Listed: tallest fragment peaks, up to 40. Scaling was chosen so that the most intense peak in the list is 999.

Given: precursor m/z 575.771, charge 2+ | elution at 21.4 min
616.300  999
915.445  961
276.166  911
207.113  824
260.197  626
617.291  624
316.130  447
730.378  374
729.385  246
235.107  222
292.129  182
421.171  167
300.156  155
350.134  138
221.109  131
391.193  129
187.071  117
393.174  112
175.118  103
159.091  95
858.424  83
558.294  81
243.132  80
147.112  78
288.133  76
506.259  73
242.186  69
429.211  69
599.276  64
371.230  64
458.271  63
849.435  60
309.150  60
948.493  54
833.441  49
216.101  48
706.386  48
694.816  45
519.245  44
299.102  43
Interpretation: AYGELPEN(deam)TR
Reliability: 0.99
Calculated mass: 1149.5302 Da | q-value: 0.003
Assignments: {"y1": 175.118, "int. GE": 187.071, "a2": 207.113, "b2": 235.107, "int. EL": 243.132, "y2": 276.166, "b3": 292.129, "int. GEL": 300.156, "y5^2+": 309.150, "int. YGE": 350.134, "y3": 391.193, "a4": 393.174, "b4": 421.171, "y5-H2O": 599.276, "y5": 617.291, "y6": 730.378}

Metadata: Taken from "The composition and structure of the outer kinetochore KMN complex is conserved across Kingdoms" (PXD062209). Species sampled: Arabidopsis thaliana. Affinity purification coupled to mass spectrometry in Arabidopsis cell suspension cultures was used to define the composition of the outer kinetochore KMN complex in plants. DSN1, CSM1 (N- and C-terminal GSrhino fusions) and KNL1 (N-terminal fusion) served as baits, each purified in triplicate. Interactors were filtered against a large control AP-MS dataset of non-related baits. Recorded for this sample: material: cell suspension culture; extract: GSrhino affinity purification, on-bead digest. Digested with trypsin. Acquisition instrument: Q Exactive.